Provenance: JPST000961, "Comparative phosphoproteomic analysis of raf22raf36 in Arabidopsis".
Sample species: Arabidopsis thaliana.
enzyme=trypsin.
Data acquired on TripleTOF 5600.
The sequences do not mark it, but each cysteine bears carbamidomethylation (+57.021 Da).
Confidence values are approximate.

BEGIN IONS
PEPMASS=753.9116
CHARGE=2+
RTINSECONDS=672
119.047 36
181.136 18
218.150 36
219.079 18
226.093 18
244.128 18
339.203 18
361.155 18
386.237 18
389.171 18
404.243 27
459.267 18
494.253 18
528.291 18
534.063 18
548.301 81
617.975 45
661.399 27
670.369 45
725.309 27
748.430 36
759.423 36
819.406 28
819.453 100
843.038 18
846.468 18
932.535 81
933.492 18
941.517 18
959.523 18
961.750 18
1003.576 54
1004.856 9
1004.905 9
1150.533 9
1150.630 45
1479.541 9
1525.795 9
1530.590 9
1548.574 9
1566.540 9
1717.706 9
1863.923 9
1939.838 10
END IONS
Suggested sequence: AALTM(+15.99)ALASIGSSVAK
Probability correct: 0.99
Theoretical neutral mass: 1505.8123 Da | Bonds covered: 9 of 15 | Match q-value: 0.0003 | Neutral mass: 1505.809 Da | Specificity: one end was not made by the enzyme | Residues the ladder does not order: A1-T4, G11-S12, S13-V14, A15-K16
Assignments: 218.150: y2, 404.243: y4, 548.301: y6, 661.399: y7, 748.430: y8, 819.453: y9, 932.535: y10, 1003.576: y11, 1150.630: y12, 959.523: b10, 386.237: y4-H2O, 339.203: b4-H2O, 670.369: b7-H2O, 941.517: b10-H2O, 219.079: int(M(+15.99)A)